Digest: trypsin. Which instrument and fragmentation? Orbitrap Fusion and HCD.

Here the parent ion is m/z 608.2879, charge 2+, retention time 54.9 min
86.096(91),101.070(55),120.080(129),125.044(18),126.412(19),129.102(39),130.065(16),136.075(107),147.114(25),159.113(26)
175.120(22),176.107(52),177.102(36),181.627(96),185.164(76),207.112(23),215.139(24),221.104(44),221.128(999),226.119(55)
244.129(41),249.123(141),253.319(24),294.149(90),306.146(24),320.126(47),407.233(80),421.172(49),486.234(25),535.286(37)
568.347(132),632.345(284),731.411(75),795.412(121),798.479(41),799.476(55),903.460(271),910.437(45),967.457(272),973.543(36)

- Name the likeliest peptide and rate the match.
  TFGDYPQIM[Oxidation]K, 99%

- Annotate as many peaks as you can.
  221.128 -> a2+, 632.345 -> y5+, 967.457 -> y8+, 903.460 -> y8-CH4SO+, 249.123 -> b2+, 568.347 -> y5-CH4SO+, 120.080 -> immonium F, 795.412 -> y6+, 136.075 -> immonium Y, 86.096 -> immonium L/I, 294.149 -> y2+, 407.233 -> y3+, 731.411 -> y6-CH4SO+, 226.119 -> int. PQ, 101.070 -> immonium Q, 421.172 -> b4+, 320.126 -> int. FGD, 910.437 -> y7+, 129.102 -> y1-H2O+, 535.286 -> y4+, 147.114 -> y1+, 306.146 -> b3+

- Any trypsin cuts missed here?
  No.

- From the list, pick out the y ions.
  y1, y2, y3, y4, y5, y6, y7 and y8.

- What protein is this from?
  Beta-glucosidase 22 (BGLU22, Q9C8Y9), residues 307 to 316; the same sequence is also encoded elsewhere (other genes: 5).

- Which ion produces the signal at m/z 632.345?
  mz=632.345; ion=y5+; description=the last 5 residues (PQIMK), charge 1+